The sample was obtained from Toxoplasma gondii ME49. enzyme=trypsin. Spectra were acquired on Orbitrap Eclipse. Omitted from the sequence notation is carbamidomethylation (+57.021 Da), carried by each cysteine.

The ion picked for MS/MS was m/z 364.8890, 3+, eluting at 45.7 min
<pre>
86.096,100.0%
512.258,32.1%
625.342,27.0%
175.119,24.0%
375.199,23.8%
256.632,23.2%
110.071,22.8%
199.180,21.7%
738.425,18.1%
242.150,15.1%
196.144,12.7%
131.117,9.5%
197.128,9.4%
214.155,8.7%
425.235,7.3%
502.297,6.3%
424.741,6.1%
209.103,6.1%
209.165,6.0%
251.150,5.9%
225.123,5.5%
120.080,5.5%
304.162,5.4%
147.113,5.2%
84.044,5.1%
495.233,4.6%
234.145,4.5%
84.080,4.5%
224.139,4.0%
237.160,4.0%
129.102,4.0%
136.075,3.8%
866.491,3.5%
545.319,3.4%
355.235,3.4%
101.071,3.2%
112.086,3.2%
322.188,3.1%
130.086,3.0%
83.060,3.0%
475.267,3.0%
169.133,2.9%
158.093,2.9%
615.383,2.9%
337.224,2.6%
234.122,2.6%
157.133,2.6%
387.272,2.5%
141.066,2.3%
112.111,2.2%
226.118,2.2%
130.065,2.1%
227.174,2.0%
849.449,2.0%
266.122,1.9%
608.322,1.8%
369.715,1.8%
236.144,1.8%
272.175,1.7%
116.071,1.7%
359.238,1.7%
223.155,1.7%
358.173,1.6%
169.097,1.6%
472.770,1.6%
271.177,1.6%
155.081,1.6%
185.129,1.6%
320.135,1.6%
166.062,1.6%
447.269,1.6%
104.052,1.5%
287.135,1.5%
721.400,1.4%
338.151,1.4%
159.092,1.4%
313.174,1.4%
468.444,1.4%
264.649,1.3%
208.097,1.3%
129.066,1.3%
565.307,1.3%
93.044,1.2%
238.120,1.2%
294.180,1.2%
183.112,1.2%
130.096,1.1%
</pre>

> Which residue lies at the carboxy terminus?
Arginine, i.e. R.

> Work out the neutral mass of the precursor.
1091.645 Da [(m/z − 1.00728) × 3].

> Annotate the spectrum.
{"y1": 175.12, "y2": 304.16, "y3": 375.20, "y4": 512.26, "y4++": 256.63, "y5": 625.34, "y5++": 313.17, "y6": 738.43, "y6++": 369.72, "y7": 866.49, "b2": 227.17, "b3": 355.24, "y1-NH3": 158.09, "y2-NH3": 287.14, "y3-NH3": 358.17, "y4-NH3": 495.23, "y6-NH3": 721.40, "y7-H2O++": 424.74, "y7-NH3++": 425.24, "b2-H2O": 209.17, "b3-H2O": 337.22, "a2": 199.18, "int HA": 209.10, "int LQ-CO": 214.16, "int LH-CO": 223.16, "int LQ": 242.15, "int LH": 251.15, "int LHA": 322.19, "imm. E-H2O": 84.04, "imm. L/I": 86.10, "imm. Q": 101.07, "imm. H": 110.07, "imm. R-NH3": 112.09}

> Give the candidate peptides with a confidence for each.
LLQLLHAER
Conf.: very strong, 99%